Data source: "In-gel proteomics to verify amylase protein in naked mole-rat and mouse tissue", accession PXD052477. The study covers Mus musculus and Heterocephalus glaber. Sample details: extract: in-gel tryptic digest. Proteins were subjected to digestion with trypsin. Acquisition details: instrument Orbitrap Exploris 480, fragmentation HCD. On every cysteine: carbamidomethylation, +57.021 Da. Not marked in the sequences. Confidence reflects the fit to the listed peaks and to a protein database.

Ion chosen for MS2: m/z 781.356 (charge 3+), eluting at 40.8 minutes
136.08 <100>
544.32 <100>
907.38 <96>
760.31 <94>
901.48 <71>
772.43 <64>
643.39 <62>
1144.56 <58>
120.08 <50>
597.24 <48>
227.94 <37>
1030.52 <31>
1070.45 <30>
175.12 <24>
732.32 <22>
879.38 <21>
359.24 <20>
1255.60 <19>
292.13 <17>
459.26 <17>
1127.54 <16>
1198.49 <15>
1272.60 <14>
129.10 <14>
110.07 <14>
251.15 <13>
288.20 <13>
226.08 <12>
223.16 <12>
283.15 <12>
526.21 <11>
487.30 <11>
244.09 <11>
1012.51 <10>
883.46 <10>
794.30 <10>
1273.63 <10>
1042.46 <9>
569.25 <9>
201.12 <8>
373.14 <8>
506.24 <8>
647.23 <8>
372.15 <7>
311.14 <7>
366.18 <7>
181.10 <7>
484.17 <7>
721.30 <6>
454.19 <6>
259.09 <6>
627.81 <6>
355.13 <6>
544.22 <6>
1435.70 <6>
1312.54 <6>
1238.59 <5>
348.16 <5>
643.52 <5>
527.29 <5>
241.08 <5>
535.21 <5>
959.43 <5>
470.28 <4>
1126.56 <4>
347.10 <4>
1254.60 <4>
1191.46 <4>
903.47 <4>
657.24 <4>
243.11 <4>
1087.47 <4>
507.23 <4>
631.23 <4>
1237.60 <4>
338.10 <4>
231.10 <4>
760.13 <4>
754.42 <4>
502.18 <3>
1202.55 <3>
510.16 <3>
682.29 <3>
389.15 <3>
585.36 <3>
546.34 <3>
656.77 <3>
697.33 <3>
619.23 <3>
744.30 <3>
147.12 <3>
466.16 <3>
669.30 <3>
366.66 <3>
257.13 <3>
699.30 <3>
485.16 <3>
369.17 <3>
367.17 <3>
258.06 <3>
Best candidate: HIDCAYFYQNEEEVGQAIR
Chance of being right: 99%
PTMs: only the fixed ones; Molecular formula: C102H148N28O34S; Intensity explained: 83%; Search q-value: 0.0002; Observed mass: 2341.046 Da; Order not shown by the fragments: H1-I2
Peak assignments: Imm-H 110.07, Imm-F 120.08, Imm-Y 136.08, y1+ 175.12, a2+ 223.16, int(NE-H2O) 226.08, int(EE-CO) 231.10, int(EE-H2O) 241.08, int(QN) 243.11, int(NE) 244.09, b2+ 251.15, int(GQA) 257.13, int(EE) 259.09, int(YF-CO) 283.15, y2+ 288.20, int(YQ) 292.13, int(YF) 311.14, int(DCA) 347.10, b3-H2O+ 348.16, int(NEE-H2O) 355.13, y3+ 359.24, b3+ 366.18, int(QNE) 372.15, int(NEE) 373.14, int(IDC) 389.15, b7++ 454.19, y4-NH3+ 470.28, y4+ 487.30, int(DCAY) 510.16, b4+ 526.21, y5-NH3+ 527.29, int(YQNE) 535.21, y5+ 544.32, a5+ 569.25, b5+ 597.24, y11-H2O++ 627.81, y6+ 643.39, b10++ 656.77, b11++ 721.30, a6+ 732.32, y7-H2O+ 754.42, b6+ 760.31, y7+ 772.43, a7+ 879.38, y8-H2O+ 883.46, y8+ 901.48, b7+ 907.38, y9-H2O+ 1012.51, y9+ 1030.52, b8+ 1070.45, y10-H2O+ 1126.56, y10-NH3+ 1127.54, y10+ 1144.56, b9+ 1198.49, y11-H2O+ 1254.60, y11-NH3+ 1255.60, b10+ 1312.54